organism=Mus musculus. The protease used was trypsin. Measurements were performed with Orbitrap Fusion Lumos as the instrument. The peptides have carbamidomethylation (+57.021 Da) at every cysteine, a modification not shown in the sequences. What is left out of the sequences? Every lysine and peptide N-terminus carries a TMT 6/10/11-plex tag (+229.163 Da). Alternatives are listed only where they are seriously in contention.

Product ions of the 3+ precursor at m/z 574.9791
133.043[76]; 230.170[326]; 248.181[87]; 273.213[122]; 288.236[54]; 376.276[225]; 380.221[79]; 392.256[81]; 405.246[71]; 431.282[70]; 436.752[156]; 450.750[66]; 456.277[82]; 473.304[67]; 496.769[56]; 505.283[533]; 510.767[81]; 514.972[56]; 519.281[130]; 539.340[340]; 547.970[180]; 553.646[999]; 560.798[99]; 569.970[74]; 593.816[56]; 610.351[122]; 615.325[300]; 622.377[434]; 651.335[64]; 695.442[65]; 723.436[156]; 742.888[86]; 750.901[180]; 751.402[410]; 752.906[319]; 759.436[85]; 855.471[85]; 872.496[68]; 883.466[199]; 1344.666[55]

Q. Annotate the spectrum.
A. 133.04 (immonium C(cam)); 230.17 (tag ion); 376.28 (y1); 450.75 (b6^2); 456.28 (b2-NH3); 473.30 (b2); 510.77 (b7-NH3^2); 519.28 (b7^2); 539.34 (y2); 553.65 (precursor-CH4SO^3); 610.35 (b4-NH3); 622.38 (y3-CH4SO); 723.44 (b5-NH3); 759.44 (y4-CH4SO); 883.47 (b6-NH3)

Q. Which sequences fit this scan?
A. SRPGLCHM[Oxidation]YK [confident, 99%]

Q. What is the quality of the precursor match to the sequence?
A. Error +2.5 ppm vs. calculated m/z 574.9776.

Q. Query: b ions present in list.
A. b2, b6 and b7.